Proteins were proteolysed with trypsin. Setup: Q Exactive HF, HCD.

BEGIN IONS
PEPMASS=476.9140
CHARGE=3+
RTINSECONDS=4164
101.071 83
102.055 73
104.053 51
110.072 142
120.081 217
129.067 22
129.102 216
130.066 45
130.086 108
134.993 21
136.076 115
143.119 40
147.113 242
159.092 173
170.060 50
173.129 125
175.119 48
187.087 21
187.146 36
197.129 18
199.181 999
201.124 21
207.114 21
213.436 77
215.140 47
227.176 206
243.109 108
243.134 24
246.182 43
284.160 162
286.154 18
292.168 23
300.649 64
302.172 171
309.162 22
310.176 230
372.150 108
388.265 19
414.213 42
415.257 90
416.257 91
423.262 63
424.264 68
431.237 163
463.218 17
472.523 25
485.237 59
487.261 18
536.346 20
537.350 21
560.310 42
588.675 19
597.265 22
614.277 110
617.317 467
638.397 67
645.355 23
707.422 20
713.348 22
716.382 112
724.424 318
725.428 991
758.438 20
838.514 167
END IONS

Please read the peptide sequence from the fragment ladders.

With m/z 476.9140 and charge 3+, the precursor has a neutral mass of 1427.720 Da.

Reading from the C-terminal end, the y series starts at water plus a proton (19.018):
y1 175.119: +156.101 = R
y3 431.237: +256.118 = maybe Q + Q
y4 617.317: +186.080 = W
y5 716.382: +99.065 = V
Step from the last y ion to MH+: 712.35 = an open gap

b ladder as read from the N-terminus, with a proton (1.007) as the base:
b2 243.109: +242.102 = perhaps N + Q (order unknown)
b3 372.150: +129.041 = E
b4 485.237: +113.087 = L/I
b5 614.277: +129.040 = E
b6 713.348: +99.071 = V

Reading, N- to C-terminus: [242.102 Da]ELEVVW[256.118 Da]R (unresolved stretches are given as masses). Read L as L or I.

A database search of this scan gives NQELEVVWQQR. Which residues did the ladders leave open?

242.102 = NQ (calculated 242.102)
256.118 = QQ (calculated 256.117)
Whole peptide: calculated 1427.716 Da, measured 1427.720.

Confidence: secure, 99%
Matched peaks:
immonium Q	101.071
immonium E	102.055
immonium W	159.092
y1	175.119
b2	243.109
y2-NH3	286.154
y4-NH3(2+)	300.649
y4(2+)	309.162
b3	372.150
y3-NH3	414.213
y3	431.237
b4	485.237
b5	614.277
y4	617.317
b6	713.348
y5	716.382
Apparently also in the isolation window: LISTLIYK [z=2] - y1 147.113, b2 227.176, y2 310.176, b4 415.257, y3 423.262, y4 536.346, y6 724.424